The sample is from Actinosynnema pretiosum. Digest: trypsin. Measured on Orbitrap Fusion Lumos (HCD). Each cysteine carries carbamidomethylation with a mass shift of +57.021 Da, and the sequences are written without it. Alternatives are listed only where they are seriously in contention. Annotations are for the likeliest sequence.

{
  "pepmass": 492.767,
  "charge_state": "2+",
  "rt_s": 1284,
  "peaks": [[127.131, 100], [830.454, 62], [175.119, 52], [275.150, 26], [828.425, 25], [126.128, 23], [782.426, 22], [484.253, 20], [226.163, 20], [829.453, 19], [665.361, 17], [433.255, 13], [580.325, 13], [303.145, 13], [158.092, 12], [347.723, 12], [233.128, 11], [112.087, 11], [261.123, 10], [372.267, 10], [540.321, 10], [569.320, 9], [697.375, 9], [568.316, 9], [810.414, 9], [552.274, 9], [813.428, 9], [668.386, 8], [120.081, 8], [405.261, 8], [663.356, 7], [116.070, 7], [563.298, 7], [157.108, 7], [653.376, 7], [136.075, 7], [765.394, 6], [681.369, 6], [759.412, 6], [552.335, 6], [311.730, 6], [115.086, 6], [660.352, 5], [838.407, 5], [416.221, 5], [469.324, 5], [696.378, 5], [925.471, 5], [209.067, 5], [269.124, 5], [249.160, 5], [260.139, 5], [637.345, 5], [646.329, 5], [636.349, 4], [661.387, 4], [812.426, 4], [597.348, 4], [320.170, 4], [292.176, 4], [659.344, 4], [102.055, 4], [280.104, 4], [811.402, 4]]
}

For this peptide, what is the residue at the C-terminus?
Arginine, R.

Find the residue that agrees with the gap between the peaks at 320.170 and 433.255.
Here the gap is 113.085, a match for leucine or isoleucine (L/I) with its residue mass of 113.084.

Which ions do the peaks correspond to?
y1: 175.119
y6: 828.425
precursor-NH3++: 484.253
y5: 665.361
b3: 433.255
b4: 580.325
b2-NH3: 303.145
y1-NH3: 158.092
immonium R-NH3: 112.087
b6: 810.414
y4: 552.274
immonium F: 120.081
a3: 405.261
b5-H2O: 663.356
b4-NH3: 563.298
y1-H2O: 157.108
a5: 653.376
immonium Y: 136.075
b5: 681.369
b2: 320.170
a2: 292.176
immonium E: 102.055
y6-NH3: 811.402

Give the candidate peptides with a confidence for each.
RYIFTER
Estimated confidence: very strong